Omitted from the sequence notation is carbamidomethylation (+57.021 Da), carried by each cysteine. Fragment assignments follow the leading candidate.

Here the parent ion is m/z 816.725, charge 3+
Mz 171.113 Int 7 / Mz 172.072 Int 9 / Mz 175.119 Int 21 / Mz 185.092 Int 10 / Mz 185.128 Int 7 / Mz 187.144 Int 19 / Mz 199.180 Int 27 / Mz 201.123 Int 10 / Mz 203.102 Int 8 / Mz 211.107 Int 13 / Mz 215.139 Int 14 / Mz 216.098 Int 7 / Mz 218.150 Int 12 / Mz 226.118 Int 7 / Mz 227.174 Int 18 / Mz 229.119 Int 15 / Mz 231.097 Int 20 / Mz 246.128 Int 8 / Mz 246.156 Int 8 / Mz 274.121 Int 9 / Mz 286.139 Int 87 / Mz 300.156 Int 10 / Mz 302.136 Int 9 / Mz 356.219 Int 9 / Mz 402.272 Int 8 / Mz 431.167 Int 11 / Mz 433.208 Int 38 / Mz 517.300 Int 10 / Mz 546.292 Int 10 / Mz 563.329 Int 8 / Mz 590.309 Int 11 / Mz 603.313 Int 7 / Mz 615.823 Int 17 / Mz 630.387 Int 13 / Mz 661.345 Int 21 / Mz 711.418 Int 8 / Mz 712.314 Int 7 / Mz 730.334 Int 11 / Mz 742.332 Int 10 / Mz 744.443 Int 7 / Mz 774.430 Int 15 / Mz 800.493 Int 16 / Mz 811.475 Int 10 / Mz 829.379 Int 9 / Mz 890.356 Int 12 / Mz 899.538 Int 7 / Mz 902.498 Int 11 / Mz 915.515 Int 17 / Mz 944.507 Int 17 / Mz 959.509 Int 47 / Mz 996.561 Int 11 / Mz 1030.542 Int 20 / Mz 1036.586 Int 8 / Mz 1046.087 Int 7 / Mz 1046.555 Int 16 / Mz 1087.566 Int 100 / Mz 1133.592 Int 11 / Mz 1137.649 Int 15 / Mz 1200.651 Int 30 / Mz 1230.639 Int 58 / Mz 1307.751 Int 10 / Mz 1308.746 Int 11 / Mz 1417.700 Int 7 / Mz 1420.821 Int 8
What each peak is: 218.150: y2 +AK; 402.272: y4 +AI; 517.300: y5 +D; 630.387: y6 +L; 800.493: y8 +GI; 915.515: y9 +D; 1046.555: y10 +M; 1133.592: y11 +S; 1230.639: y12 +P; 615.823: y12^2; 231.097: b2 +TE; 302.136: b3 +A; 730.334: b7; 890.356: b8 +C; 201.123: y2-NH3; 712.314: b7-H2O; 203.102: a2; 286.139: int(DGI); 300.156: int(EGL)
Candidate sequences:
* TEAEEGLCLSQPSMDGILDAIAK 99%
PTMs: only the fixed ones
Formula: C102H170N26O39S2
Intensity explained: 34%
Bond coverage: 13 of 22
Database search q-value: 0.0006
Protein: Exocyst complex component 3 (Exoc3, Q6KAR6)
Taxon: Mus musculus
Observed mass: 2447.153 Da
Stretches of unproven order: T1-E2, E4-L7, L9-Q11, G16-I17, A20-I21, A22-K23

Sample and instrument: Species sampled: Mus musculus. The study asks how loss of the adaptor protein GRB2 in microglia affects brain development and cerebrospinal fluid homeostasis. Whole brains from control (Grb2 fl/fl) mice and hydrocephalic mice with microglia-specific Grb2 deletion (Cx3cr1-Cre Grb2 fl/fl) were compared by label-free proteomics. Sample conditions: material: whole brain; genotype: wild type (Grb2 fl/fl control). The digestion used trypsin. Instrument: Q Exactive Plus (fragmentation by HCD).